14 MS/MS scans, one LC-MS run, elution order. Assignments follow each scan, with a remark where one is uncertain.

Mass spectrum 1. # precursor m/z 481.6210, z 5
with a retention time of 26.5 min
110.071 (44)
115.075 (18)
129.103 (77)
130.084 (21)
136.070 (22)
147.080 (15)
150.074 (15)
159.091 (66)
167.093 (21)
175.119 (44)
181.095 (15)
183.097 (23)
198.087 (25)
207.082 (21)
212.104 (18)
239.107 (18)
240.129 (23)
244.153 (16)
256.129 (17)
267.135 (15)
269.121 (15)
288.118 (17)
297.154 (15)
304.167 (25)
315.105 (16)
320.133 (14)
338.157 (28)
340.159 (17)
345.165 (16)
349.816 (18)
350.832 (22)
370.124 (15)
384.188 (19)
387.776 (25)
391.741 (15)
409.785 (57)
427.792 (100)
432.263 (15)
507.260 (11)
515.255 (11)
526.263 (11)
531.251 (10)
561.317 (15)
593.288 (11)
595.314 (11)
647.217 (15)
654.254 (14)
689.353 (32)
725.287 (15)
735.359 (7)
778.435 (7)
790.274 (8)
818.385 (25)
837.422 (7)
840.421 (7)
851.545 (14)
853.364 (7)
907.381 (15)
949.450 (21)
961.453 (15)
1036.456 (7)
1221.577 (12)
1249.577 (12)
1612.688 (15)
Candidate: KVGETHDGGATTDWMEQEKER (90%)
Explained peaks:
175.119	y1 +R
304.167	y2 +E
432.263	y3 +K
689.353	y5 +QE
818.385	y6 +E
949.450	y7 +M
384.188	b7(2+)
1036.456	b11-NH3
288.118	int. GET
110.071	H immonium
159.091	W immonium

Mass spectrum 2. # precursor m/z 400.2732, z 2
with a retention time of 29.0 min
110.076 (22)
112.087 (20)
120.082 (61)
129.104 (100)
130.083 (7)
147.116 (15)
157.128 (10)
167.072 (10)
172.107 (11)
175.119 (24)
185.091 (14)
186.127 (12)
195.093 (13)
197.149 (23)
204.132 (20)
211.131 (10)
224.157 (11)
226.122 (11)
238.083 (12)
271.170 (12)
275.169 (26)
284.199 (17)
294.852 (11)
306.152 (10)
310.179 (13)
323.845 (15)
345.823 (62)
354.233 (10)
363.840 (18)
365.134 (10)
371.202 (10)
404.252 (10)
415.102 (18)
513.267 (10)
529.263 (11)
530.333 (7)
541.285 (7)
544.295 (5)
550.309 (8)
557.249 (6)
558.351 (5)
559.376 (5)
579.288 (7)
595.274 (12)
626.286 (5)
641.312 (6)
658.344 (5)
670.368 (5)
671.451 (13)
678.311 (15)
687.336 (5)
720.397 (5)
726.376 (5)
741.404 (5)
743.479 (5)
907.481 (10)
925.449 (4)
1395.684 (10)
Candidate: KLGLLAGK (90%)
Explained peaks:
147.116	y1 +K
204.132	y2 +G
275.169	y3 +A
558.351	y6 +GLL
671.451	y7 +L
130.083	y1-NH3
271.170	y6-NH3(2+)

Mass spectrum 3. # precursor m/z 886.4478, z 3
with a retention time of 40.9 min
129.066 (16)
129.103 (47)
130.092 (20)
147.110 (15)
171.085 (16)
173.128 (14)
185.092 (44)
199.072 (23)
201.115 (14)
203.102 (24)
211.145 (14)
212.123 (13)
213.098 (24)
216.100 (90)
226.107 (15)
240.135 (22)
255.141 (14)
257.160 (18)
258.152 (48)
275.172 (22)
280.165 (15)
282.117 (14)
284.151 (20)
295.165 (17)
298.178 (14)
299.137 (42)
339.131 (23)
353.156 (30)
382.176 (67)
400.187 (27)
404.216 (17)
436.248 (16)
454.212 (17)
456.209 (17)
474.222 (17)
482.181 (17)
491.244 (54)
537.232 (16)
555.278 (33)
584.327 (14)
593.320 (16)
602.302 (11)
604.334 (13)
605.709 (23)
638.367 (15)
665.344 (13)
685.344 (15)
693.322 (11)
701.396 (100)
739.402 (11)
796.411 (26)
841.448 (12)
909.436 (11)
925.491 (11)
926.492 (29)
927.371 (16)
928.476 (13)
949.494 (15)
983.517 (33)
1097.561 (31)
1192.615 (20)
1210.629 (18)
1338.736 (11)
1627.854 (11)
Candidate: TNTTVTEPDGTTTKLNGPGAPLSEQK (90%)
Explained peaks:
147.110	y1 +K
275.172	y2 +Q
404.216	y3 +E
491.244	y4 +S
604.334	y5 +L
701.396	y6 +P
926.492	y9 +PGA
983.517	y10 +G
1097.561	y11 +N
1210.629	y12 +L
1338.736	y13 +K
216.100	b2 +TN
129.103	y1-H2O
257.160	y2-H2O
474.222	y4-NH3
1192.615	y12-H2O
841.448	y17-NH3(2+)
199.072	b2-NH3
299.137	b3-H2O
400.187	b4-H2O
280.165	int. PLS-H2O
298.178	int. PLS
555.278	int. PLSEQ

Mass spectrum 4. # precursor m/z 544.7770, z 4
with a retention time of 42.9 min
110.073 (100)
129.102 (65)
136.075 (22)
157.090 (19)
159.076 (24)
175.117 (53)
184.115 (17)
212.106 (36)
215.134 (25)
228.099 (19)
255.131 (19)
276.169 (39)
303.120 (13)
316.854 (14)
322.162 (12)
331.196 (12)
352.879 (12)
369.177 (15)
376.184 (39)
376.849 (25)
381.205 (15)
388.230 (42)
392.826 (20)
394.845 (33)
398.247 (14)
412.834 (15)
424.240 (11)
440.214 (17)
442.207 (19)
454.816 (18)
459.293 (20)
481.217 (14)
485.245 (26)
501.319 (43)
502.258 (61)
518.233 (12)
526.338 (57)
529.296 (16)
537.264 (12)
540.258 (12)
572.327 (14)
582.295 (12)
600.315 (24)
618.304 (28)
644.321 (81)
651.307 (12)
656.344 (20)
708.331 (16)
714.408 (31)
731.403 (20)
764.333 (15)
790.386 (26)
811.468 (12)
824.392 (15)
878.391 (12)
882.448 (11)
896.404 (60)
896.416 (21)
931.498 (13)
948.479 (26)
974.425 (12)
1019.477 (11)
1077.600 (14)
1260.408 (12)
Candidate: QKRNEYESMQAPNVIGGVR (90%)
Explained peaks:
175.117	y1 +R
388.230	y4 +GGV
501.319	y5 +I
714.408	y7 +NV
811.468	y8 +P
656.344	b5
136.075	Y immonium

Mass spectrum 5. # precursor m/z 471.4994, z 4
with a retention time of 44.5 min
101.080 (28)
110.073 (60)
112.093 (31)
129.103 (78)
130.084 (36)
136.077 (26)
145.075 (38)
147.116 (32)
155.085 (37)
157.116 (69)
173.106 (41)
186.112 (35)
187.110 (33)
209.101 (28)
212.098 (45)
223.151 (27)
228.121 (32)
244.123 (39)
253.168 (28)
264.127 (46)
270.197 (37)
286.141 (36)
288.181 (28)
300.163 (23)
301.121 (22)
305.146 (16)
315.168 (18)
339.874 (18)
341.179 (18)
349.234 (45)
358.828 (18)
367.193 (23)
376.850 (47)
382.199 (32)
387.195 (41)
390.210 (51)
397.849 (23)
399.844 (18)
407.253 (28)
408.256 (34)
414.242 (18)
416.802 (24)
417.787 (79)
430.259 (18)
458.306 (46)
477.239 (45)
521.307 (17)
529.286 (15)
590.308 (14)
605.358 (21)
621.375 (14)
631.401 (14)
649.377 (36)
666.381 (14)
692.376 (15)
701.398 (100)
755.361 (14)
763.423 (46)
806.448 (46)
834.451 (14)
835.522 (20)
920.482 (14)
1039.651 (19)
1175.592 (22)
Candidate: LRHLENANPFTLSGGEK (90%)
Explained peaks:
477.239	y5
590.308	y6 +L
270.197	b2 +LR
407.253	b3 +H
649.377	b5 +LE
763.423	b6 +N
834.451	b7 +A
129.103	y1-H2O
130.084	y1-NH3
315.168	y3-H2O
253.168	b2-NH3
1175.592	b10-NH3
110.073	H immonium

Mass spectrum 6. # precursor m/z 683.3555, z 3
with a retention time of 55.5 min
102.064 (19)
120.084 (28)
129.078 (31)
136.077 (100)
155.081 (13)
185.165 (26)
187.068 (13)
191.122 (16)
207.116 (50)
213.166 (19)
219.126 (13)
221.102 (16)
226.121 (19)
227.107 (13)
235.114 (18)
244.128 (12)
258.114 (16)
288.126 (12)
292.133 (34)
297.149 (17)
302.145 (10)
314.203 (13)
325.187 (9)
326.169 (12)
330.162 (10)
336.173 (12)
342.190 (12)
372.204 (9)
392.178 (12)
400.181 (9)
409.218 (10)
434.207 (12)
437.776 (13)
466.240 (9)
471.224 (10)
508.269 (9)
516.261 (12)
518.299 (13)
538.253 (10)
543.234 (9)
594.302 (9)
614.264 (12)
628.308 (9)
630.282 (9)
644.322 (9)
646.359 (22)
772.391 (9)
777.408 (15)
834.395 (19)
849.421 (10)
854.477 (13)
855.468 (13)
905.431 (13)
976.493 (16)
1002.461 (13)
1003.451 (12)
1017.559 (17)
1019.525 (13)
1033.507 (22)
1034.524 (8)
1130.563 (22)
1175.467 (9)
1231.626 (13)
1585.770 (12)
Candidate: AYGAEIVLTPGAAGMQGAKDK (90%)
Explained peaks:
518.299	y5
646.359	y6 +Q
777.408	y7 +M
976.493	y10 +AAG
1033.507	y11 +G
1130.563	y12 +P
1231.626	y13 +T
235.114	b2 +AY
292.133	b3 +G
244.128	y2-H2O
207.116	a2
226.121	int. PGA
136.077	Y immonium

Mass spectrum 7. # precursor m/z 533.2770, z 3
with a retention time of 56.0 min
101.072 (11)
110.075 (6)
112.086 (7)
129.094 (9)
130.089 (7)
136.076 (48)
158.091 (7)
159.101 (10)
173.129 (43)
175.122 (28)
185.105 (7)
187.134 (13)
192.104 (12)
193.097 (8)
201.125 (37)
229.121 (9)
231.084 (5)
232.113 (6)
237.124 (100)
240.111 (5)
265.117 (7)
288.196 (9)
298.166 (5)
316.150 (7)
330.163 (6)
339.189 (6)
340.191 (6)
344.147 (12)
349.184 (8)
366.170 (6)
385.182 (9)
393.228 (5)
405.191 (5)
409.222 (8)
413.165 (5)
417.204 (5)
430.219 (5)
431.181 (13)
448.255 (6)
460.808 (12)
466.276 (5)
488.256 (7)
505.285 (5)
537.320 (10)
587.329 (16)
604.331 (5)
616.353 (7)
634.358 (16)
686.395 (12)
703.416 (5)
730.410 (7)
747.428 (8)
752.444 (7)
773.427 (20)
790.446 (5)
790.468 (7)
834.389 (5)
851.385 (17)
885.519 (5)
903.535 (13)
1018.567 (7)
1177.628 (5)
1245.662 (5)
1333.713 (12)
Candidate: TYSLDDISVVSSRR (75%); RTYSLDDISVVSSR (15%)
The fragments do not clearly separate these candidates.
Explained peaks (best match):
175.122	y1 +R
505.285	y4 +SSR
703.416	y6 +VV
790.446	y7 +S
903.535	y8 +I
1018.567	y9 +D
1333.713	y12 +SLD
265.117	b2 +TY
158.091	y1-NH3
488.256	y4-NH3
587.329	y5-NH3
686.395	y6-NH3
773.427	y7-NH3
885.519	y8-H2O
237.124	a2
173.129	int. SL-CO
201.125	int. SL
316.150	int. SLD
344.147	int. LDD
112.086	R-NH3 immonium
136.076	Y immonium

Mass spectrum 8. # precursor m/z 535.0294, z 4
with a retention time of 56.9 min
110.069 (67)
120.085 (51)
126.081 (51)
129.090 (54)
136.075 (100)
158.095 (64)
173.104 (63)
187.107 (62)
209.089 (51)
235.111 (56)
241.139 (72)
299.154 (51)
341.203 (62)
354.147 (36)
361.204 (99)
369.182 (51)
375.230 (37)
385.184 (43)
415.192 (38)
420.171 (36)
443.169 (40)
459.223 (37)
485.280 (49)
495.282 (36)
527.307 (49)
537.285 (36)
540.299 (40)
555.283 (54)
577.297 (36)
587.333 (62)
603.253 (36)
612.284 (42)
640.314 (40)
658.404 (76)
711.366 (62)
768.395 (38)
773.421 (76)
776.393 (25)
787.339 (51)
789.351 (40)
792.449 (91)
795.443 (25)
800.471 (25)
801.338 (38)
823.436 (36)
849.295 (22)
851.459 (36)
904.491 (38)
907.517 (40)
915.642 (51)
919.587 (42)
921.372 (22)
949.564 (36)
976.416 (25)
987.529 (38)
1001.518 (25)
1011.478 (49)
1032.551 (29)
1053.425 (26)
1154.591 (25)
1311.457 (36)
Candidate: GGDPERPGKKNPMDALLWR (90%)
Explained peaks:
361.204	y2 +WR
658.404	y5 +ALL
773.421	y6 +D
1001.518	y8 +PM
612.284	b6
555.283	b16(3+)
158.095	y1-NH3

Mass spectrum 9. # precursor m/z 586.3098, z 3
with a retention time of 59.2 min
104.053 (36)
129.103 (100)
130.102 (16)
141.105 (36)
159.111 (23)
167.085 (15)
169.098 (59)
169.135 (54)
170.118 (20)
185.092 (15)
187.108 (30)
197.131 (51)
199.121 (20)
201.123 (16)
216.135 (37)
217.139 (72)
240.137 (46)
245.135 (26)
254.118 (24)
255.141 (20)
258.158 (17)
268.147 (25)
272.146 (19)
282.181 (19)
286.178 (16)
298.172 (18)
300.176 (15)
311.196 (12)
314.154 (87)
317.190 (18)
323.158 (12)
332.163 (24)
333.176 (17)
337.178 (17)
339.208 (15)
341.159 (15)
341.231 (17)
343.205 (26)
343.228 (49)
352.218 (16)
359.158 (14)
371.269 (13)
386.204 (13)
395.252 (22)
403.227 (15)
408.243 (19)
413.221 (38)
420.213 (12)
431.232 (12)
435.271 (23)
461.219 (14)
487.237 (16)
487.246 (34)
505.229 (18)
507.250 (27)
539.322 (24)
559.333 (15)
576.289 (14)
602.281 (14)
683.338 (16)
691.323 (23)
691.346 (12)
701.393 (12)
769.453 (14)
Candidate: MLSVVPAAPVTPSSSKDA (90%)
Explained peaks:
333.176	y3 +KDA
420.213	y4 +S
691.323	y7 +PSS
245.135	b2 +ML
332.163	b3 +S
431.232	b4 +V
314.154	b3-H2O
413.221	b4-H2O
217.139	a2
286.178	int. SVV
359.158	int. PSSS
602.281	int. PSSSKD
104.053	M immonium

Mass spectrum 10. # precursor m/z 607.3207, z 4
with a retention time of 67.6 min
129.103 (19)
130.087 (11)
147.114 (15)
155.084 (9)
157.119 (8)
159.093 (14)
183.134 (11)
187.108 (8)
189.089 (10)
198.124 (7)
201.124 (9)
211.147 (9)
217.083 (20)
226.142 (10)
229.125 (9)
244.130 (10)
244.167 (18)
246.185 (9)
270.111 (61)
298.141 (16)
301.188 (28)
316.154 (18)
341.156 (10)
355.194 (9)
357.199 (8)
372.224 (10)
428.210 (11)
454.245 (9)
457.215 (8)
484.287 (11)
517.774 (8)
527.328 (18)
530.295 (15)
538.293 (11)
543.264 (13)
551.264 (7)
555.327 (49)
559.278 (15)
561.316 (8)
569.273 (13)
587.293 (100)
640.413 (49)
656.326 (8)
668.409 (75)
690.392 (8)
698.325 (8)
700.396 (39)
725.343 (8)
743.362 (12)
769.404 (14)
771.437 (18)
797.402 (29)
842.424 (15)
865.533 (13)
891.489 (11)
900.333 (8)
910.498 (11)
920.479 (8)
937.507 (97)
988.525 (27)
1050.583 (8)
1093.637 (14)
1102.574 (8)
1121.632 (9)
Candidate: KDDEVPLIVSEVNPSDKDSLVK (90%)
Explained peaks:
147.114	y1 +K
246.185	y2 +V
561.316	y5 +DSL
891.489	y8 +SDK
988.525	y9 +P
1102.574	y10 +N
244.130	b2 +KD
797.402	b7
910.498	b8 +I
129.103	y1-H2O
130.087	y1-NH3

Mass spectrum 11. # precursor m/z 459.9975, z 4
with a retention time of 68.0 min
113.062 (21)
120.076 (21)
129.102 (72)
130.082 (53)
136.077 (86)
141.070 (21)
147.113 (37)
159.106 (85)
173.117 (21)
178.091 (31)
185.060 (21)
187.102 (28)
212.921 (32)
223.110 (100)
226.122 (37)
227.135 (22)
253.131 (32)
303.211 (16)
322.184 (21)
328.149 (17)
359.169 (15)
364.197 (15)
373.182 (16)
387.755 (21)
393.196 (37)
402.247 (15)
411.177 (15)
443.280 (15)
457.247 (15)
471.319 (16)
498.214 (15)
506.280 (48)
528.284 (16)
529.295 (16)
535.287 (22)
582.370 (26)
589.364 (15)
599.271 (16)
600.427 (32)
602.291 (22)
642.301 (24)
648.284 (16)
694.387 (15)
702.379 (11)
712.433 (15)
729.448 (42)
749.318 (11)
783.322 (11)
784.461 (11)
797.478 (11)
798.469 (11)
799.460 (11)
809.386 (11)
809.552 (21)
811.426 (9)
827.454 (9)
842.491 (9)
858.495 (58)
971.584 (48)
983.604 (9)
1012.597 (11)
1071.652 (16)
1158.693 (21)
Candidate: SYADDKSVLEELRAIK (90%)
Explained peaks:
147.113	y1 +K
600.427	y5
729.448	y6 +E
858.495	y7 +E
971.584	y8 +L
129.102	y1-H2O
712.433	y6-NH3
749.318	b7-H2O
223.110	a2
136.077	Y immonium

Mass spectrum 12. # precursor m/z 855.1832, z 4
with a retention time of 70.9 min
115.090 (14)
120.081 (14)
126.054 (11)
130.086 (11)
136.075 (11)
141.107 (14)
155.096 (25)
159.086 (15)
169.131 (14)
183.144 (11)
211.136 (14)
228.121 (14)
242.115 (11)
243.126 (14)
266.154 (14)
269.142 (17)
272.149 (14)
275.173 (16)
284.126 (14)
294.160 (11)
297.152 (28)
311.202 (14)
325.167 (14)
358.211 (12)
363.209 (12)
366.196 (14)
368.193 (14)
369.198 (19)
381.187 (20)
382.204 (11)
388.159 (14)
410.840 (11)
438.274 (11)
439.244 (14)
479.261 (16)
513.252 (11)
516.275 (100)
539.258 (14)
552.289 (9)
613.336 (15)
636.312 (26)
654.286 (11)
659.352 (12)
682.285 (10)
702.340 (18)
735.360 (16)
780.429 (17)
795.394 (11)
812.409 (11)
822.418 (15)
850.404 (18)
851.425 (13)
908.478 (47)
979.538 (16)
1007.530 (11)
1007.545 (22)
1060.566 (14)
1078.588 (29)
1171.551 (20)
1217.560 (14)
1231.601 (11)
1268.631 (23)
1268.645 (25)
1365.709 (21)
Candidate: LPVQPASSAGVAPAAGAAAGSYGTPPPADWSVPGSAGK (60%)
Explained peaks:
275.173	y3 +AGK
516.275	y6 +PGS
1171.551	y12
1268.631	y13 +P
438.274	b4
780.429	b8
908.478	b10 +AG
1007.545	b11 +V
1078.588	b12 +A
130.086	y1-NH3
1060.566	b12-H2O
242.115	int. PGS
284.126	int. PAD
368.193	int. PAAGA
654.286	int. PPADWS
136.075	Y immonium

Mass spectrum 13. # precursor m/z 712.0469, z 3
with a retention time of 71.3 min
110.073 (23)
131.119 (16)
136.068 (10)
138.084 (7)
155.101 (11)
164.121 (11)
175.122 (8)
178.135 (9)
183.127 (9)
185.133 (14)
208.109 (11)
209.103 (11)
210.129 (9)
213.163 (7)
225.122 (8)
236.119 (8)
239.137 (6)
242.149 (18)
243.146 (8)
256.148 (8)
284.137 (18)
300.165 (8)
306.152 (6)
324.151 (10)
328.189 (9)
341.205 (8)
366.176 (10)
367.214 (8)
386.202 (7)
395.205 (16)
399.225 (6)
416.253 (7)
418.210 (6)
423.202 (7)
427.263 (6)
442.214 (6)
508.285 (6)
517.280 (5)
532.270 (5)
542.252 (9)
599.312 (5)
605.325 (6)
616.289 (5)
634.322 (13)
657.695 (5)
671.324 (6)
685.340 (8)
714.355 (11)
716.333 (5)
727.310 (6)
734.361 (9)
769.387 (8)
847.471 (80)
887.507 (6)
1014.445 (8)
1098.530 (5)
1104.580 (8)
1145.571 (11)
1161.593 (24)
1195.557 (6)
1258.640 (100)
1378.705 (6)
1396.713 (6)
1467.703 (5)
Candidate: IQVLVDAHPGAADYRPGEIL (90%)
Explained peaks:
847.471	y7
1104.580	y10 +AAD
1161.593	y11 +G
1258.640	y12 +P
242.149	b2 +IQ
225.122	b2-NH3
328.189	int. LVD
399.225	int. LVDA
423.202	int. VDAH
110.073	H immonium

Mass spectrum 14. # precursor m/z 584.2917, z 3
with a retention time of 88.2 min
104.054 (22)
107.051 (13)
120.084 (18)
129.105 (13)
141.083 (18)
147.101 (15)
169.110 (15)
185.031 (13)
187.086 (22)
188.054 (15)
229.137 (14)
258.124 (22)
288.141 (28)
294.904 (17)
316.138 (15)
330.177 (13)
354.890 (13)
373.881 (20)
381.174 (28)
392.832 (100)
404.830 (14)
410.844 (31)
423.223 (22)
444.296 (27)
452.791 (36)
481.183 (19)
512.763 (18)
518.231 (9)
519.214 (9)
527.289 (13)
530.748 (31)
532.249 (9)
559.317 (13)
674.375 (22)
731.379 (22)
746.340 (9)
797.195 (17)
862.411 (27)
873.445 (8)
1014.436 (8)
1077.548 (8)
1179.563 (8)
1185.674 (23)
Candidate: ADELFSILMGDDVVAR (90%)
Explained peaks:
444.296	y4
559.317	y5 +D
731.379	y7 +GD
862.411	y8 +M
1077.548	b10
104.054	M immonium
120.084	F immonium

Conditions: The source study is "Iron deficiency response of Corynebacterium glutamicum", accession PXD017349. The sample analysed here came from Corynebacterium glutamicum ATCC 13032. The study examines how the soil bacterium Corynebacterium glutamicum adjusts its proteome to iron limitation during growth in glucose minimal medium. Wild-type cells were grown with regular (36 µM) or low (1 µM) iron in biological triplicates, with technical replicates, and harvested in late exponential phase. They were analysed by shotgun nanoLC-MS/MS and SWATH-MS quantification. The sample: strain: ATCC 13032; genotype: wild type; material: cells; medium: glucose minimal medium; time: late exponential phase; treatment: regular iron; dose: 36 µM iron. The protease used was trypsin. MS instrument: TripleTOF 6600.